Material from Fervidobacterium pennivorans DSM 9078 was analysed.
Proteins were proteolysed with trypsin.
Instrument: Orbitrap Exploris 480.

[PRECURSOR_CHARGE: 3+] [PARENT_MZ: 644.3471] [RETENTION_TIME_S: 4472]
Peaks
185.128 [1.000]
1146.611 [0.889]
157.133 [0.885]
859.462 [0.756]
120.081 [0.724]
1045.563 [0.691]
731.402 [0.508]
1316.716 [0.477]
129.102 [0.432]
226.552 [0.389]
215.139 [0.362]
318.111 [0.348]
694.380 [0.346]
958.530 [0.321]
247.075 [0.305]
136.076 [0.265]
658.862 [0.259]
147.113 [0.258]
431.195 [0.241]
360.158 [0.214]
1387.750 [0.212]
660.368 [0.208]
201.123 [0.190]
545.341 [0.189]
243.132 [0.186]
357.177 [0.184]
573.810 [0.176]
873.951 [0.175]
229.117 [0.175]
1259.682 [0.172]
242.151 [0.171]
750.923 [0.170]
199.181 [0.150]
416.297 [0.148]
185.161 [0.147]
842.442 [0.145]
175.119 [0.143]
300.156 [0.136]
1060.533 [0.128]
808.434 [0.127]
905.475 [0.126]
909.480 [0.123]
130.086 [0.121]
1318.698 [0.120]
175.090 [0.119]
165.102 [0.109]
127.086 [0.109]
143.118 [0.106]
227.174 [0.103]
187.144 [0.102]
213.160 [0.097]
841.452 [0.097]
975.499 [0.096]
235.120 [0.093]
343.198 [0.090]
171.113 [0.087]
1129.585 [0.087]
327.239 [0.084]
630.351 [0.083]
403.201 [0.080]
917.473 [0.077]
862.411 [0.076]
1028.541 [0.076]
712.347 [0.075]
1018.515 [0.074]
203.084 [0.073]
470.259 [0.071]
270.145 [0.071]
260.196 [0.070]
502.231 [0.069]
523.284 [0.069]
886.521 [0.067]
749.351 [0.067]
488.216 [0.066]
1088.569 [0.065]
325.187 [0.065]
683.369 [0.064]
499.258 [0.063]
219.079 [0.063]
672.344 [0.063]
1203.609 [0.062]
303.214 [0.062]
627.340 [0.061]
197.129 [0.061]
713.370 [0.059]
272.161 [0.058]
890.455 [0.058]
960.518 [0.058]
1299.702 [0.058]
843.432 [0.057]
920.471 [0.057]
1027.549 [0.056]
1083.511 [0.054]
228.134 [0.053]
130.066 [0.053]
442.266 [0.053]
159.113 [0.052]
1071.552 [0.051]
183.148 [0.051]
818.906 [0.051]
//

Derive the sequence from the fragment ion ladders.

The 3+ precursor at m/z 644.3471 corresponds to a neutral mass of 1930.019 Da.

y ions in order from the C-terminus, measured from water plus a proton (19.018):
y1 147.113: +128.095 = K
y2 303.214: +156.101 = R
y3 416.297: +113.083 = L/I
y4 545.341: +129.044 = E
y5 660.368: +115.027 = D
y6 731.402: +71.034 = A
y7 859.462: +128.060 = Q
y8 958.530: +99.068 = V
y9 1045.563: +87.033 = S
y10 1146.611: +101.048 = T
y12 1316.716: +170.105 = tentatively A + V, or G + L/I, order unknown
y13 1387.750: +71.034 = A
Between the last y ion and the whole peptide (MH+): 543.28 = a gap that this step does not resolve

b ladder (N-terminus first), start = proton (1.007):
b2 185.128: +184.121 = tentatively A + L/I, order unknown
b4 431.195: +246.067 = tentatively D + M, order unknown
b ion 672.344: +241.149 = tentatively L/I + Q, order unknown

Given the precursor mass, the b ion at 431.195 and the y ion at 1387.750 break bonds that are 113.09 apart: L/I
Given the precursor mass, the b ion at 672.344 and the y ion at 1316.716 break bonds that are 57.03 apart: G
Given the precursor mass, the b ion at 672.344 and the y ion at 1146.611 break bonds that are 113.08 apart: L/I

That gives <gap 184.121><gap 246.067>LAGLTSVQADELRK; these steps do not settle the rest. L stands for leucine or isoleucine, which have the same mass.

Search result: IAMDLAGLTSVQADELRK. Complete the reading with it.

184.121 Da is IA, whose residues add up to 184.121.
246.067 Da is MD, whose residues add up to 246.067.
Whole peptide: calculated 1930.019 Da, measured 1930.019.

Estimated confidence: 0.99
Assigned peaks:
185.128 → b2+
1146.611 → y10+
157.133 → a2+
859.462 → y7+
1045.563 → y9+
731.402 → y6+
1316.716 → y12+
129.102 → y1-H2O+
215.139 → internal LT
318.111 → internal AMD
694.380 → y13++
958.530 → y8+
247.075 → internal MD
658.862 → y12++
147.113 → y1+
431.195 → b4+
360.158 → internal MDL
1387.750 → y13+
660.368 → y5+
201.123 → internal DL-CO
545.341 → y4+
243.132 → internal EL
357.177 → internal DLAG
573.810 → y10++
873.951 → y16++
229.117 → internal DL
242.151 → internal LAG
750.923 → y14++
416.297 → y3+
842.442 → y7-NH3+
300.156 → internal DLA
808.434 → y15++
909.480 → y17++
130.086 → y1-NH3+
175.090 → internal AM-CO
143.118 → internal GL-CO
187.144 → internal LT-CO
841.452 → y7-H2O+
343.198 → internal AGLT
171.113 → internal GL
1129.585 → y10-NH3+
630.351 → y11++
403.201 → a4+
1028.541 → y9-NH3+
203.084 → internal AM
523.284 → y9++
219.079 → internal MD-CO
672.344 → b7+
303.214 → y2+
197.129 → internal LT-H2O
272.161 → internal GLT
1027.549 → y9-H2O+
228.134 → internal VQ